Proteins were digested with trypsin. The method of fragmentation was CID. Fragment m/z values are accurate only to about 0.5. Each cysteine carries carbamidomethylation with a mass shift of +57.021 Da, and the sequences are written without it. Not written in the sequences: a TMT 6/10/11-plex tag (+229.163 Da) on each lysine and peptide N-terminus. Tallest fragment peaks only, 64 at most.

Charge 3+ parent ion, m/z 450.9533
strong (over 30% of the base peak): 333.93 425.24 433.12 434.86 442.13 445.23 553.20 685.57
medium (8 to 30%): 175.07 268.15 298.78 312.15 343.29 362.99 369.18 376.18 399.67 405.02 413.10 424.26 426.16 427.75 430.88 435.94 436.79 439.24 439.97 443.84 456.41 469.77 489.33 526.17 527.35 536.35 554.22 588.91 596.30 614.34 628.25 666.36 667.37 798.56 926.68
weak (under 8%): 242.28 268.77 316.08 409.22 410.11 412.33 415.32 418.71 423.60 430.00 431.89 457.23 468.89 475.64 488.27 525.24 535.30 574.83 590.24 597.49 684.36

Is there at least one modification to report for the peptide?
The answer is no.

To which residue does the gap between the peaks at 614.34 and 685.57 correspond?
The spacing comes out at 71.23. That corresponds to alanine (A), residue mass 71.04.

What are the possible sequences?
* LLASALQIHR | firm, 99%

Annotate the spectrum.
175.07 y1; 312.15 y2; 333.93 y5^2+; 343.29 b1 or b5^2+; 369.18 y6^2+; 399.67 b6^2+; 425.24 y3; 426.16 y3 M+1; 445.23 precursor-H2O^3+; 456.41 b2; 527.35 b3; 535.30 y4-H2O; 553.20 y4; 554.22 y4 M+1; 588.91 b9^2+; 596.30 b4-H2O; 597.49 b4-H2O M+1; 614.34 b4; 666.36 y5; 685.57 b5; 798.56 b6; 926.68 b7

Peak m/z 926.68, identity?
m/z 926.68 represents b7, namely the first 7 residues (LLASALQ), charge 1+.

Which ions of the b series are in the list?
b2, b3, b4, b5, b6, b7 and b9.

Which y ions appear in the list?
y1, y2, y3, y4, y5 and y6.